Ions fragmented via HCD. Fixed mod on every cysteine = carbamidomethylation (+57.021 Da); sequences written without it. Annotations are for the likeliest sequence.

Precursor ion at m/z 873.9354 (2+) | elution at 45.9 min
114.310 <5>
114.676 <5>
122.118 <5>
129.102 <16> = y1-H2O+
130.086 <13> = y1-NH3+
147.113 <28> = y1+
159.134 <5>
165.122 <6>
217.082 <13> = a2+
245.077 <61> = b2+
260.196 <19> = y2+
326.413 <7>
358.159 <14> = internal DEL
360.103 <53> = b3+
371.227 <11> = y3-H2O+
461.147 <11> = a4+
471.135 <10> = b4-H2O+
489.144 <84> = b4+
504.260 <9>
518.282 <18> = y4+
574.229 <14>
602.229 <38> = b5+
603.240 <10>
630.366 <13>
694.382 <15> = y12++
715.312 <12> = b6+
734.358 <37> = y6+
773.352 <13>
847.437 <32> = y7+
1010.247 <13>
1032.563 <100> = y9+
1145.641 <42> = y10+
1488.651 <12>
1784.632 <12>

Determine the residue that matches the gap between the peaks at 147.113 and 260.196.
The match is leucine or isoleucine (L/I): gap 113.083, residue mass 113.084.

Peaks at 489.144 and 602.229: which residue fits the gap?
A residue mass of 113.084, that of leucine or isoleucine (L/I), matches the observed gap of 113.085.

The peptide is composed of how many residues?
It has 15 residues.

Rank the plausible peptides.
DEDELLGKLSEEELK
Certainty: confident

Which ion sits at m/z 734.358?
The ion y6+ gives the peak at m/z 734.358; it corresponds to the last 6 residues (SEEELK), charge 1+.

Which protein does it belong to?
Tropomodulin-2 (TMOD2, Q9NZR1), residues 16 to 30.

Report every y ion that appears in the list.
y1, y2, y4, y6, y7, y9, y10 and y12.